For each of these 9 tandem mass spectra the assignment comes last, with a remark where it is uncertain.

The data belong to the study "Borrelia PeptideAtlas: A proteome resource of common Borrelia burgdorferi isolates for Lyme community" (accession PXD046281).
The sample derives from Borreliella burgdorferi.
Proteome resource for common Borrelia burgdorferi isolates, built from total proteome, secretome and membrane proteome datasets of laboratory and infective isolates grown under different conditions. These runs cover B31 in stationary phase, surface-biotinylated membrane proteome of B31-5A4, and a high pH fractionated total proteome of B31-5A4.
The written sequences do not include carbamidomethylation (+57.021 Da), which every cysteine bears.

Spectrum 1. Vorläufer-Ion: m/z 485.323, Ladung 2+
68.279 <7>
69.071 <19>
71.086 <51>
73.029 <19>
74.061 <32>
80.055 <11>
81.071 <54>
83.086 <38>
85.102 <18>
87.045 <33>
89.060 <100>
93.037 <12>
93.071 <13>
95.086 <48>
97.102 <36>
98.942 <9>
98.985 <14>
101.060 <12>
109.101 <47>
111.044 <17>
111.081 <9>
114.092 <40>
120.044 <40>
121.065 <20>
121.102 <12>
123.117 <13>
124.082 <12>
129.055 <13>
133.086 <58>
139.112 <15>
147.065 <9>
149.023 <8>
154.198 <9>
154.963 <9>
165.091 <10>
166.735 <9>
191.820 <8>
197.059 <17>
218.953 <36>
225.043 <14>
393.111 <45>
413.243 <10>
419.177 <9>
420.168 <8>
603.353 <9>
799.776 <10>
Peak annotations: none
Candidates, best first: unidentified

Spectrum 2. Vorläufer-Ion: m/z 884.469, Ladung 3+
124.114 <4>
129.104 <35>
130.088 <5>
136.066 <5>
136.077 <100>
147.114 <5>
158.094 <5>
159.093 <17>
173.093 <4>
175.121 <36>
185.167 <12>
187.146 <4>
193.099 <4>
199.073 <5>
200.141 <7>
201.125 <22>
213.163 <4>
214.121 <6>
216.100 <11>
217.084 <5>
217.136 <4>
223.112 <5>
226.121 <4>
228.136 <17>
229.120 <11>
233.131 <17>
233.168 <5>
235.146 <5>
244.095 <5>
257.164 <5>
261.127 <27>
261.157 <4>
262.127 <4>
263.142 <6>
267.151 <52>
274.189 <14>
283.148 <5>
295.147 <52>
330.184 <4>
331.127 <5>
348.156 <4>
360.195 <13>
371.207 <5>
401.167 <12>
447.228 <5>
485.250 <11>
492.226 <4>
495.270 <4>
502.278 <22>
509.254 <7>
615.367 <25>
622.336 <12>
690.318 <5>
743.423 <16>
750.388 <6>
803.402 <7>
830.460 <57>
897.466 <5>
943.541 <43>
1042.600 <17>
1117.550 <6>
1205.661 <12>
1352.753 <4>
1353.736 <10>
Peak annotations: none
Candidates, best first: no reliable match

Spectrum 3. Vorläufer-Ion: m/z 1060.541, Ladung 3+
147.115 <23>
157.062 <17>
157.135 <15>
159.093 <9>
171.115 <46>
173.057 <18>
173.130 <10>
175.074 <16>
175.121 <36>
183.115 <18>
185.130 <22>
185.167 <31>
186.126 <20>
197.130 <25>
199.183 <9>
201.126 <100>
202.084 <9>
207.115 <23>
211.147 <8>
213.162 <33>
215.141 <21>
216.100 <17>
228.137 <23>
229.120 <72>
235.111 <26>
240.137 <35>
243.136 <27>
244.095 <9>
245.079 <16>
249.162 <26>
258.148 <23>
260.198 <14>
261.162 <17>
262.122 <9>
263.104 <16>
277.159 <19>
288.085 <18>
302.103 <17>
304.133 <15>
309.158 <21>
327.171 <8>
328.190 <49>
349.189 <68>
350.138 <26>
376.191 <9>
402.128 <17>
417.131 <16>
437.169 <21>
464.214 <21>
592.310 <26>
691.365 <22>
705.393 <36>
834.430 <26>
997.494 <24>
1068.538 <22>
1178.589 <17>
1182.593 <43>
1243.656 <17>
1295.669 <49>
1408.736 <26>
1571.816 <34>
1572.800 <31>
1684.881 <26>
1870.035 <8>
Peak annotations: y1 = 175.121 | y3 = 349.189 | y4 = 464.214 | y5 = 592.310 | y6 = 705.393 | y7 = 834.430 | y8 = 997.494 | y9 = 1068.538 | y10 = 1182.593 | y11 = 1295.669 | y12 = 1408.736 | y13 = 1571.816 | y13 iso1 = 1572.800 | y14 = 1684.881 | y16 = 1870.035
Candidates, best first:
  [Acetyl]-HDYLFM[Oxidation]ISNEGKLYLINAYEIKDSSR picked at isotope +2 | 0.90
  [Acetyl]-HDYLFM[Oxidation]ISN[Deamidated]EGKLYLINAYEIKDSSR picked at isotope +1 | 0.10
The 1 Da shift has two readings: isotope or deamidation.
Theoretical neutral mass: 3176.5489 Da
Order taken from the database: H1-E10, G11-K12

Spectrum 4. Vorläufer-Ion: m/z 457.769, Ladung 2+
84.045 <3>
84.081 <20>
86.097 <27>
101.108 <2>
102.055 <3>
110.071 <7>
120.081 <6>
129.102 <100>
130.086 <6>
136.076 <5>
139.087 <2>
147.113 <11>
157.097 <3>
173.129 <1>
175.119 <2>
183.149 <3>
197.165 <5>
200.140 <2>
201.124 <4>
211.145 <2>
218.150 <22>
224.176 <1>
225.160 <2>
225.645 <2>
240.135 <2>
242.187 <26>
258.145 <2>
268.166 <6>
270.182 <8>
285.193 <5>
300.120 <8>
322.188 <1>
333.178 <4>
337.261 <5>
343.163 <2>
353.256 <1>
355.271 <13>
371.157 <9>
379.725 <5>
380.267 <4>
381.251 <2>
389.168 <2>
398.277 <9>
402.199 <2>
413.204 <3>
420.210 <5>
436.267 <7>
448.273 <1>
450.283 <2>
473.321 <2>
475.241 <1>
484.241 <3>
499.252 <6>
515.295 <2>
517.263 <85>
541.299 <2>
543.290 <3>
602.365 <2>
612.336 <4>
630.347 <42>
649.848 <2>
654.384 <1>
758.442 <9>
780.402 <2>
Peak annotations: imm. K-NH3 = 84.081 | imm. L/I = 86.097 | imm. K = 101.108 | y1-H2O = 129.102 | y1-NH3 = 130.086 | y1 = 147.113 | IP-CO internal = 183.149 | y2-H2O = 200.140 | y2-NH3 = 201.124 | IP internal = 211.145 | y2 = 218.150 | KI internal = 242.187 | PSD internal = 300.120 | y3 = 333.178 | PSDA internal = 371.157 | y7 2+ = 379.725 | y4-H2O = 402.199 | IPSD internal = 413.204 | y4 = 420.210 | y5-H2O = 499.252 | y5 = 517.263 | y6-H2O = 612.336 | y6 = 630.347 | y7 = 758.442
Candidates, best first:
  [Acetyl]-LKIPSDAK picked at isotope +1 | 0.90
Theoretical neutral mass: 912.5280 Da
Order taken from the database: none

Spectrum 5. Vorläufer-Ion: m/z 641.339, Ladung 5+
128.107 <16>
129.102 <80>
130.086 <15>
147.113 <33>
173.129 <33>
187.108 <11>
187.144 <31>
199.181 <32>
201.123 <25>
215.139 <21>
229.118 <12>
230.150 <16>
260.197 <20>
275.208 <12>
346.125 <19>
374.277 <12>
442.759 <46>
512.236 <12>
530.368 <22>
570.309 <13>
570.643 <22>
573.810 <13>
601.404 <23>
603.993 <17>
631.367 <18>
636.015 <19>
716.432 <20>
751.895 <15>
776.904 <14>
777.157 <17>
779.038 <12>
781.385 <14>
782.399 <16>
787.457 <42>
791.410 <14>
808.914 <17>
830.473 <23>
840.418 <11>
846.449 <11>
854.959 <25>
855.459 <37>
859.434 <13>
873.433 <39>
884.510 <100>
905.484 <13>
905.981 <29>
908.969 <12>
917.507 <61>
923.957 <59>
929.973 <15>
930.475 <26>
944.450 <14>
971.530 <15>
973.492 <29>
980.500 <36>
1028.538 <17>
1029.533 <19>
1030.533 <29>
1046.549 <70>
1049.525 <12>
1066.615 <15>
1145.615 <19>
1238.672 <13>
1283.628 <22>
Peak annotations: none
Candidates, best first: no confident match

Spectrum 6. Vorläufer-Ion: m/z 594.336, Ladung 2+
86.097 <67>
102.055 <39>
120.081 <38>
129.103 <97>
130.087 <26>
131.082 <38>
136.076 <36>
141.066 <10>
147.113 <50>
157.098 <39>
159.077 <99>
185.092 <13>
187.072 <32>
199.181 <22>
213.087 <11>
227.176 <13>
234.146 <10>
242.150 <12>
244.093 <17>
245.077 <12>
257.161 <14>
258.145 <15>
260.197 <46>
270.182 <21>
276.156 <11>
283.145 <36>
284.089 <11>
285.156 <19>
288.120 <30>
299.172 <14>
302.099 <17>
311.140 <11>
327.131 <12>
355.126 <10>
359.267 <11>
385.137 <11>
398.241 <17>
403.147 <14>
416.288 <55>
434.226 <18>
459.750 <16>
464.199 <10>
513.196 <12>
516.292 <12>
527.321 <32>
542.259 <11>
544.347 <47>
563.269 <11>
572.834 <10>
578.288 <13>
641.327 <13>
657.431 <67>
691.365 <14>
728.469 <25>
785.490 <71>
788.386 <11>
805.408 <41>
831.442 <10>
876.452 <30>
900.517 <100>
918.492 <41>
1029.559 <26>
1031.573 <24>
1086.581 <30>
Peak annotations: imm. L/I = 86.097 | imm. E = 102.055 | y1-H2O = 129.103 | y1-NH3 = 130.087 | y1 = 147.113 | y2-H2O = 258.145 | y2 = 276.156 | ETG internal = 288.120 | y4 = 434.226 | y8 2+ = 459.750 | y9 2+ = 516.292 | y5 = 563.269 | y6 = 691.365 | y7-NH3 = 788.386 | y7 = 805.408 | y8 = 918.492 | y9 = 1031.573
Candidates, best first:
  [Acetyl]-ILLNKETGEK picked at isotope +1 | 0.90
Theoretical neutral mass: 1185.6605 Da
Order taken from the database: T7-G8

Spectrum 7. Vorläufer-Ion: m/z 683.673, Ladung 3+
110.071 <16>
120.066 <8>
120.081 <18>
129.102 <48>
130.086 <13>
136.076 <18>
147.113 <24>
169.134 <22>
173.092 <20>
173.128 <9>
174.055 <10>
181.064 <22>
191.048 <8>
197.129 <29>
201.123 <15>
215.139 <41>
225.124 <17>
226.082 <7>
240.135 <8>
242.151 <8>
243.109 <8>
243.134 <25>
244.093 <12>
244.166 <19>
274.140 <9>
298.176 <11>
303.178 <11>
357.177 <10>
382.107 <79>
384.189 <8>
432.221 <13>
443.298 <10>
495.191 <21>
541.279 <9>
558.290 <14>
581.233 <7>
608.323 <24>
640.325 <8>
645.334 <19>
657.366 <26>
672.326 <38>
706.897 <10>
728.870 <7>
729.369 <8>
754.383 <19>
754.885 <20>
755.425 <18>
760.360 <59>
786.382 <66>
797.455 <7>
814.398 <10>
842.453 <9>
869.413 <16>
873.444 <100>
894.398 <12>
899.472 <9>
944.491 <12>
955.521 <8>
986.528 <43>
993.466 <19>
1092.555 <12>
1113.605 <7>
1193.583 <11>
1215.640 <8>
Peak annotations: none
Candidates, best first: none found

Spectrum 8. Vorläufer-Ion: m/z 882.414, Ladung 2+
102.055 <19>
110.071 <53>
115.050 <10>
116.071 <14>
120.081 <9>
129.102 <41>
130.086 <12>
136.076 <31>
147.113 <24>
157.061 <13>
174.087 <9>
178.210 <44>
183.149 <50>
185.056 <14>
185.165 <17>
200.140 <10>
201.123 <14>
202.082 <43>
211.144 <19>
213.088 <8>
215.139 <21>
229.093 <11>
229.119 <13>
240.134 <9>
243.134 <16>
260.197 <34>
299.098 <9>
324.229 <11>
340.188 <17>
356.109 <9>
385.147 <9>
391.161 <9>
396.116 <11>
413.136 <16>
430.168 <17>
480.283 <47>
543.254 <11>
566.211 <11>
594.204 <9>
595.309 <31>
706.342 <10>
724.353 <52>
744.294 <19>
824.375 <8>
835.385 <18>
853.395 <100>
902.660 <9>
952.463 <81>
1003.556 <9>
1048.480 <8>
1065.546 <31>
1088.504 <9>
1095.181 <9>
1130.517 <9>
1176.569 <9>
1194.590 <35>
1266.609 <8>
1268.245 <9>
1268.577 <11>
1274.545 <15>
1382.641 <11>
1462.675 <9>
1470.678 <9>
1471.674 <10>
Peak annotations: imm. E = 102.055 | y1-H2O = 129.102 | y1-NH3 = 130.086 | y1 = 147.113 | a2 = 183.149 | b2 = 211.144 | b3 = 340.188 | y3-H2O = 391.161 | y7 = 824.375 | y8 = 952.463 | y9 = 1065.546 | b13 = 1470.678 | b13 iso1 = 1471.674
Candidates, best first:
  PIEN[Deamidated]EDIKMNIGDM[Oxidation]K | 0.90
  PIEN[Deamidated]EDIKM[Oxidation]NIGDMK | 0.10
The site of the modification is ambiguous.
Theoretical neutral mass: 1762.8117 Da
Order taken from the database: P1-I2, N4-D6, M9-D13

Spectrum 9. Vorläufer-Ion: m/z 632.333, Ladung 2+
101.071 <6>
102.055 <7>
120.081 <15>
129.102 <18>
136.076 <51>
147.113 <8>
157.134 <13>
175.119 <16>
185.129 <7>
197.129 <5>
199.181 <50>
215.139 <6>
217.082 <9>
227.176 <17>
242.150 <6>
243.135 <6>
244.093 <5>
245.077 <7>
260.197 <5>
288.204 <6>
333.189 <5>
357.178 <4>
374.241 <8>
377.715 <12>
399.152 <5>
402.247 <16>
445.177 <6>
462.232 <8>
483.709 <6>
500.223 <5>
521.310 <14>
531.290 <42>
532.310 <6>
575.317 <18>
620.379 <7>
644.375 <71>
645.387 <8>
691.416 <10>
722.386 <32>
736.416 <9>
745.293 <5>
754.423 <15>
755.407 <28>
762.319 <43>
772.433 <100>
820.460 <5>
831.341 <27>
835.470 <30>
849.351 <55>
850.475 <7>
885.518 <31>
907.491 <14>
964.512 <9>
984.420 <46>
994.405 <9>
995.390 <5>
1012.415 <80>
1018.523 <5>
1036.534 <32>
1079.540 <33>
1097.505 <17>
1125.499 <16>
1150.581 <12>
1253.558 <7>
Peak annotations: imm. E = 102.055 | imm. F = 120.081 | a2 = 157.134 | y1 = 175.119 | b2 = 185.129 | y3 = 333.189 | y4 = 462.232 | y5 = 575.317 | y6 = 722.386 | y7 = 835.470 | y8 = 964.512 | y9 = 1079.540 | y10 = 1150.581
Candidates, best first:
  LAN[Deamidated]ELFLESAR | 0.99
Theoretical neutral mass: 1262.6507 Da
Order taken from the database: S9-A10